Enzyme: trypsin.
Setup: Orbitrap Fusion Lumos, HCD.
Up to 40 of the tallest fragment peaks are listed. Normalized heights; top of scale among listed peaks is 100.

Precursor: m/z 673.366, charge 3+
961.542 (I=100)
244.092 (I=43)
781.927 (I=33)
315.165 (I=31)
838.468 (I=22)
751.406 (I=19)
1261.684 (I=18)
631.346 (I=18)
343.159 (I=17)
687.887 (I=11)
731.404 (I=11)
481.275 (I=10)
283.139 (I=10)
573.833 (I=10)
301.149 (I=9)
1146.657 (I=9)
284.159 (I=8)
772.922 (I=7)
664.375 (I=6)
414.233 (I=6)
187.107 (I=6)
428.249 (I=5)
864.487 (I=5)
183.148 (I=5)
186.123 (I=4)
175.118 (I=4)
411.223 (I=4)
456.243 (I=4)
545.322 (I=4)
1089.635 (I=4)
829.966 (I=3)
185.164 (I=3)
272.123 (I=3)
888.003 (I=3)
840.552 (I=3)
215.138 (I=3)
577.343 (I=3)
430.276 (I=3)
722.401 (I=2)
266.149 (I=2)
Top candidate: AGDVITSLN(deam)GKPISSFAALR (very strong)
Intensity explained: 91%
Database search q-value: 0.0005
Neutral mass: 2017.076 Da
Marked peaks: 175.12 [y_1], 186.12 [internal GK], 215.14 [internal IT], 244.09 [b_3], 272.12 [internal GDV], 301.15 [internal N(deam)GK], 315.17 [a_4], 343.16 [b_4], 414.23 [internal LN(deam)GK], 428.25 [a_5], 430.28 [y_4], 456.24 [b_5], 481.28 [y_9++], 545.32 [y_10++], 573.83 [y_11++], 577.34 [y_5], 631.35 [y_12++], 664.38 [y_6], 687.89 [y_13++], 722.40 [y_14-H2O++], 731.40 [y_14++], 751.41 [y_7], 772.92 [y_15-H2O++], 781.93 [y_15++], 838.47 [y_16++], 864.49 [y_8], 888.00 [y_17++], 961.54 [y_9], 1089.64 [y_10], 1146.66 [y_11], 1261.68 [y_12]